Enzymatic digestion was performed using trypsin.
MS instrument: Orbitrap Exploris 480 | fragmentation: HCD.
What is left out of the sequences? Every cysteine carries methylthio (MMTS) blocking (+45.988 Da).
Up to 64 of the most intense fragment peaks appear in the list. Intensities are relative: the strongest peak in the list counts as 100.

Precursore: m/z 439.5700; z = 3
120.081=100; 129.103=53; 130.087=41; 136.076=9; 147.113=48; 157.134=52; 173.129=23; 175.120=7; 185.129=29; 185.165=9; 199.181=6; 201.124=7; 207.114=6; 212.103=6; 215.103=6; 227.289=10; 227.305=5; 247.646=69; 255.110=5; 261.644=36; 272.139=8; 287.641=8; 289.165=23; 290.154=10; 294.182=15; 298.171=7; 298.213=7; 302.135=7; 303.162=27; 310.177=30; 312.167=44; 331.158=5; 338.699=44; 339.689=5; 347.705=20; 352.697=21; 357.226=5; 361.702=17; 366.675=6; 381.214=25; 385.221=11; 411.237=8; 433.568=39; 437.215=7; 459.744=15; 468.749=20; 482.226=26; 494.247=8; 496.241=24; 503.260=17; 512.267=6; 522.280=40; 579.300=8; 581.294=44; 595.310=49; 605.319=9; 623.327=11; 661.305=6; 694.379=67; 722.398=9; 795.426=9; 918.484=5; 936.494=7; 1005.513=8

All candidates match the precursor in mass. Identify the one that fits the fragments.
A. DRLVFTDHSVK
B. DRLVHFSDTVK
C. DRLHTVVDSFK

Answer C: DRLHTVVDSFK. Ion matches (b and y): 3 for A, 3 for B and 19 for C.

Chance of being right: 99%
Labelled peaks:
mz,ion
120.081,immonium F
694.379,y6
129.103,y1-18
595.310,y5
147.113,y1
312.167,b5^2
130.087,y1-17
522.280,b4
433.568,parent-18^3
261.644,b4^2
303.162,b5-18^2
381.214,y3
496.241,y4
173.129,int TV-28
352.697,b6-18^2
468.749,b8^2
503.260,b9-18^2
361.702,b6^2
459.744,b8-18^2
294.182,y2
623.327,b5
385.221,b3
605.319,b5-18
795.426,y7
722.398,b6
272.139,b2
1005.513,b9-18
411.237,b7^2
201.124,int TV
302.135,int VDS
936.494,b8
215.103,int VD
512.267,b9^2
918.484,b8-18
255.110,b2-17
357.226,a3